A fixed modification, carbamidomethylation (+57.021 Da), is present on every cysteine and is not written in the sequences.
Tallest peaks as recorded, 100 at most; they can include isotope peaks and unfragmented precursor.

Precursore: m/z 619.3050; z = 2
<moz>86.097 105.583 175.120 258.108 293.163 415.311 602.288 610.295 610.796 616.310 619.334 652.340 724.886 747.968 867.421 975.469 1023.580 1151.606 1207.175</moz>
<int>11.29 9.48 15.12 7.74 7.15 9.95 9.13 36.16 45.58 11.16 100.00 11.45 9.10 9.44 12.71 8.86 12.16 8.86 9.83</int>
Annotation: 175.120 = y(1) +R, 616.310 = y(5), 867.421 = y(7) +NH, 258.108 = b(2) +QE, 610.295 = p-H2O++, 610.796 = p-NH3++, 86.097 = imm. L/I
Best candidate: QEINHNNVNR
Match confidence: fairly high
Modifications: none
Monoisotopic mass: 1236.5959 Da
Backbone bonds with an ion: 4 of 9
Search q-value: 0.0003
Neutral mass: 1236.595 Da
Stretches of unproven order: Q1-E2, N4-H5, N6-N9

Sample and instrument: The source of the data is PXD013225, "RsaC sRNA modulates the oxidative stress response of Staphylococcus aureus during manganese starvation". The sample originates from Staphylococcus aureus. Conditions of this sample: material: cytoplasmic proteins; method: label-free nanoLC-MS/MS. Peptides were produced with trypsin as the protease.